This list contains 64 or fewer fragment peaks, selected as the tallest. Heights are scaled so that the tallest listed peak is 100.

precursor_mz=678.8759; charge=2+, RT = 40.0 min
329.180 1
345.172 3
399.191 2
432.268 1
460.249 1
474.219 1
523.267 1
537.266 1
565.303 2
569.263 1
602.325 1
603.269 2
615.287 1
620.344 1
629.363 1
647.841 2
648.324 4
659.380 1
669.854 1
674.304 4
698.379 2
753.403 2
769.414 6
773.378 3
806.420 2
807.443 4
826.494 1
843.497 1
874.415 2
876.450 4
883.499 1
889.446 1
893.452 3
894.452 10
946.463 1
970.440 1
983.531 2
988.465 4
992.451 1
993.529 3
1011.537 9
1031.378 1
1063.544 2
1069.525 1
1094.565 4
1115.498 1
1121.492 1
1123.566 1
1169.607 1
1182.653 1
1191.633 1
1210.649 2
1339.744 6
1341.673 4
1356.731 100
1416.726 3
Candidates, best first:
1) RVAEELALEQAK [90%]
Mods: none
Monoisotopic mass: 1355.7409 Da
Share of listed intensity explained: 12%
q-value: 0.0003
Source protein: MICOS complex subunit MIC19 (CHCHD3, Q9NX63)
Protein positions: 65-76
Taxon: Homo sapiens
Observed mass: 1355.737 Da
Order not shown by the fragments: R1-L6, L8-E9, Q10-A11
Interpreted peaks: 329.180 y3-NH3, 659.380 y6, 698.379 b6, 769.414 b7, 883.499 y8-H2O, 993.529 b9-H2O, 1011.537 b9, 1182.653 y11-H2O, 1210.649 b11

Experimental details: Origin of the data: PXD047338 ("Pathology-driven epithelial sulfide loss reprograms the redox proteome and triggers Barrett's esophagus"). Organism(s): Homo sapiens. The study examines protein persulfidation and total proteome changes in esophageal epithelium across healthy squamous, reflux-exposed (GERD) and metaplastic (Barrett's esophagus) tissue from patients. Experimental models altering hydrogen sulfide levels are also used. Conditions of this sample: material: esophageal biopsy. The sample was digested using trypsin. Tandem mass spectra were obtained on timsTOF Pro 2.